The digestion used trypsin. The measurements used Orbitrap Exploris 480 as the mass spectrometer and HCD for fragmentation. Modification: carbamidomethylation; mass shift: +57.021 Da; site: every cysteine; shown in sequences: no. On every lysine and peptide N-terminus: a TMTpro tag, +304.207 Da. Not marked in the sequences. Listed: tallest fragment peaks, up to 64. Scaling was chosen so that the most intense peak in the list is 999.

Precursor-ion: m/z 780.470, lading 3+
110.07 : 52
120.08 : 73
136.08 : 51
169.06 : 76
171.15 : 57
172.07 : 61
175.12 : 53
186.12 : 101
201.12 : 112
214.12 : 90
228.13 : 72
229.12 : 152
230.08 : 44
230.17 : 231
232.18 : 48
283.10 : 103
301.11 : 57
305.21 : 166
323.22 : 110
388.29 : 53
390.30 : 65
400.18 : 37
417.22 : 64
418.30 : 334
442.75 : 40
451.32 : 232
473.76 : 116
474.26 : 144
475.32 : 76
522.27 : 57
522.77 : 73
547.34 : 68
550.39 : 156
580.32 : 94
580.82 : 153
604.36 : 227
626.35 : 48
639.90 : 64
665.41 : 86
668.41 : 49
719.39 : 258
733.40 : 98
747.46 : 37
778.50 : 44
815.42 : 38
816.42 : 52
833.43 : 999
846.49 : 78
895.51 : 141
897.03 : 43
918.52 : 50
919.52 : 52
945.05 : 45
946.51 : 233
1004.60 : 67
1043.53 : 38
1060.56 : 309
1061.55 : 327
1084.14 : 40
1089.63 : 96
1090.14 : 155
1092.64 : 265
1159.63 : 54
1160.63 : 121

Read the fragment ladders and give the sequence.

The precursor m/z of 780.470 at charge 3+ translates to a neutral mass of 2338.388 Da.

y series (read from the C-terminus; start 19.018, water plus a proton):
y1 451.32: +432.30 = K(+304.21)
y2 550.39: +99.07 = V
y3 665.41: +115.02 = D
y4 778.50: +113.09 = L/I
y6 1004.60: +226.10 = perhaps E + P (order unknown)
From: last y ion; to: whole peptide (MH+); difference: 1334.80 = a gap of unknown composition

b series, reading in from the N-terminus, initial value a proton (1.007):
b1 418.30: +417.29 = L/I with the terminal +304.21
b2 547.34: +129.04 = E
b3 604.36: +57.02 = G
b4 733.40: +129.04 = E
b5 846.49: +113.09 = L/I

Given the precursor mass, the b ion at 846.49 and the y ion at 1004.60 break bonds that are 489.31 apart: perhaps G + K(+304.21) (order unknown)

Sequence with mass gaps: LEGEL[489.31 Da][226.10 Da]LDVK. L stands for leucine or isoleucine, which have the same mass.

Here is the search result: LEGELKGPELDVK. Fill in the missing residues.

The gap of 489.31 is K(+304.21)G, calculated 489.324.
The gap of 226.10 is PE, calculated 226.095.
Total: 2338.393 Da calculated, 2338.388 Da from the precursor.

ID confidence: 0.99
Ions assigned: 305.21 -> whole tag; 390.30 -> a1; 418.30 -> b1; 451.32 -> y1; 547.34 -> b2; 550.39 -> y2; 604.36 -> b3; 639.90 -> b6 2+; 665.41 -> y3; 668.41 -> b7 2+; 733.40 -> b4; 747.46 -> y8 2+; 778.50 -> y4; 846.49 -> b5; 895.51 -> b11 2+; 897.03 -> y11 2+; 945.05 -> b12 2+; 1004.60 -> y6